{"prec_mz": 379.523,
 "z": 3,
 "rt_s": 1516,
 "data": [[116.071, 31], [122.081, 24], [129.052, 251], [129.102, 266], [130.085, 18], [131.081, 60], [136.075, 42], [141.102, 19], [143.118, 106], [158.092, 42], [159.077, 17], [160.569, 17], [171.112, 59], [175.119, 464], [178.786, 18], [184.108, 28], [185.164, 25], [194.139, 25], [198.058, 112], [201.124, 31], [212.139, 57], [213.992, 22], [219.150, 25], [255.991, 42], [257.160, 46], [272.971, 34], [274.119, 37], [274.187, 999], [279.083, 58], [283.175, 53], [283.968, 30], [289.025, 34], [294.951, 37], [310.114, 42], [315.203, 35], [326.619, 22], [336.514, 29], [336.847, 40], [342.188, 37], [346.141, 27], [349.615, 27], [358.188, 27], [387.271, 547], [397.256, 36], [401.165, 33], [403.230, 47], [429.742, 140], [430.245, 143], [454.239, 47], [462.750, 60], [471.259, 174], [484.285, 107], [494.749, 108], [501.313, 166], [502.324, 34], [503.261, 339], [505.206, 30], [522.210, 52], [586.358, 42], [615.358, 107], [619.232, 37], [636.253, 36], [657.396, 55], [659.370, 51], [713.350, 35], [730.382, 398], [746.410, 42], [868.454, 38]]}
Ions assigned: y1+ = 175.119, y2+ = 274.187, y3+ = 387.271, y3++ = 194.139, y4+ = 501.313, y5+ = 615.358, y6+ = 730.382, y7++ = 429.742, y8++ = 503.261, b2+ = 279.083, b4+ = 522.210, b5+ = 636.253, y1-NH3+ = 158.092, y2-NH3+ = 257.160, y4-NH3+ = 484.285, y8-CH4SO++ = 471.259, y8-NH3++ = 494.749, b5-NH3++ = 310.114, parent-CH4SO+++ = 358.188, int M(ox)KDN = 505.206, y7++ isotope = 430.245
Suggested sequence: MM(ox)KDNNLVR
Chance of being right: 90%
Other possibilities: M(ox)MKDNNLVR, 10%
The peaks do not settle the modification site.
Molecular formula: C45H81N15O15S2
Intensity explained: 64%
Bond coverage: 8 of 8
Observed mass: 1135.547 Da
Stretches of unproven order: none

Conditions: Derived from Homo sapiens. Digested with trypsin. The fragmentation method was HCD.